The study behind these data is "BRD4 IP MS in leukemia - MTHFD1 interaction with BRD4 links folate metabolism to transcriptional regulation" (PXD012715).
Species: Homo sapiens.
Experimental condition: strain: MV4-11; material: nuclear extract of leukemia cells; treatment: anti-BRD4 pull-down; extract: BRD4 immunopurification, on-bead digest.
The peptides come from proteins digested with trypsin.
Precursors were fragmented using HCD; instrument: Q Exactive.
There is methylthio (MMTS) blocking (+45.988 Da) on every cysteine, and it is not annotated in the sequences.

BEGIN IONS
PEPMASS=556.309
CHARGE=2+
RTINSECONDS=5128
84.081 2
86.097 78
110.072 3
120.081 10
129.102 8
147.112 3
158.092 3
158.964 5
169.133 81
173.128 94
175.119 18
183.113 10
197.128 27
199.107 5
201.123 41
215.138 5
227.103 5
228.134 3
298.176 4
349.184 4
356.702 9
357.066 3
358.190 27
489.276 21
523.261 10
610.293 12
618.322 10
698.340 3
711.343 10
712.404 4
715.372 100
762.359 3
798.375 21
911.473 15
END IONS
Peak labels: 86.097 (imm. L/I); 158.092 (y1-NH3+); 169.133 (int. PV-CO); 173.128 (a2+); 175.119 (y1+); 183.113 (b2-H2O+); 197.128 (int. PV); 199.107 (int. PE-CO); 201.123 (b2+); 227.103 (int. PE); 228.134 (int. NL); 298.176 (b3+); 349.184 (y6-H2O++); 358.190 (y6++); 489.276 (y4+); 618.322 (y5+); 698.340 (y6-NH3+); 715.372 (y6+)
Candidate: SLPVPESNLR, 99%
Modifications: none
Theoretical neutral mass: 1110.6033 Da
Intensity explained: 81%
Bond coverage: 6 of 9
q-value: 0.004
Protein's organism: Homo sapiens
Observed mass: 1110.603 Da
Specificity: one end was not made by the enzyme
Order not fixed by the main ion series: S1-L2, S7-L9